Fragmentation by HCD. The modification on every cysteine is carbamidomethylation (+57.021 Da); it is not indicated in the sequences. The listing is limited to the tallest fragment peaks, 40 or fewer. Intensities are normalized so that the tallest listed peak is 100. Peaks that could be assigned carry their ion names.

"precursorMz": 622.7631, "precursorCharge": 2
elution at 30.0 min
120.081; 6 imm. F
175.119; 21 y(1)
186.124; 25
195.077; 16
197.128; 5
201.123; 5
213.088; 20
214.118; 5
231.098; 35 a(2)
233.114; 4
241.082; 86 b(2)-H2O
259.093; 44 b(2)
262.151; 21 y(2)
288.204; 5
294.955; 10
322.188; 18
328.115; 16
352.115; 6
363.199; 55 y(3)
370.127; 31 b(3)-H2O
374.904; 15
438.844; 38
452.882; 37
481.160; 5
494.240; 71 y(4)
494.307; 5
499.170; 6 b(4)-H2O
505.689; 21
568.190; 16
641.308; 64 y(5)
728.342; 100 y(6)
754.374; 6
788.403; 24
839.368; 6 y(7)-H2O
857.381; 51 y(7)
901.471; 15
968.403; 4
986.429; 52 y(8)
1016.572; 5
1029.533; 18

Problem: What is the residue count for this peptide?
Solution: 10 residues in total.

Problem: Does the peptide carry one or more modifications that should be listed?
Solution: Nope.

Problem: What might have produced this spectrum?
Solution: EEEESFMTSR
Confidence: 99%

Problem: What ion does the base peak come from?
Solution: Peak at m/z 728.342, assigned y(6): the last 6 residues (SFMTSR), charge 1+.

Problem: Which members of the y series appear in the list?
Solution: y1, y2, y3, y4, y5, y6, y7 and y8.